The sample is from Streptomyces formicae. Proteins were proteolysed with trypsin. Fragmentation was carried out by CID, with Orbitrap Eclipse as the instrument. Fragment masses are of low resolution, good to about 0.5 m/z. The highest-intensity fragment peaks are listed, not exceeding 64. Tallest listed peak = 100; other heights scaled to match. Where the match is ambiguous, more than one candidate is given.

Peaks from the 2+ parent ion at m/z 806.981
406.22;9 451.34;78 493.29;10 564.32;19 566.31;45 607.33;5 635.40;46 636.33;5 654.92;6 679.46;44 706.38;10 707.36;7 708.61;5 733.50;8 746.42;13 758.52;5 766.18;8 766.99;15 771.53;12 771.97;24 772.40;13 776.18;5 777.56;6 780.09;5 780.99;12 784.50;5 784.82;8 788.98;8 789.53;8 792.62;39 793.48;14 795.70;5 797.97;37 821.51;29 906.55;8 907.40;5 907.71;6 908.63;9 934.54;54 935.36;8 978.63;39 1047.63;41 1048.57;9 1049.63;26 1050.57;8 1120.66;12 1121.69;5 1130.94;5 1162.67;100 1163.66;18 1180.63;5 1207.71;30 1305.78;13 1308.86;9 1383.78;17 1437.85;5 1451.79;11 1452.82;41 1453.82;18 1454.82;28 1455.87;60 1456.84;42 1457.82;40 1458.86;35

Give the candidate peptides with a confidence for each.
(+304.21)-TSAAWLIDK(+304.21)
Match probability: 99%
Could also be: n/a

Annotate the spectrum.
b1 at 406.22 | y1 at 451.34 | b2 at 493.29 | b3 at 564.32 | y2 at 566.31 | a4 at 607.33 | b4 at 635.40 | b4 M+1 at 636.33 | y3 at 679.46 | y4 at 792.62 | y4 M+1 at 793.48 | parent-H2O²⁺ at 797.97 | b5 at 821.51 | a6 at 906.55 | b6 at 934.54 | b6 M+1 at 935.36 | y5 at 978.63 | b7 at 1047.63 | b7 M+1 at 1048.57 | y6 at 1049.63 | y6 M+1 at 1050.57 | y7 at 1120.66 | y7 M+1 at 1121.69 | b8 at 1162.67 | b8 M+1 at 1163.66 | y8 at 1207.71

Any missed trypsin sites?
Missed cleavages: none.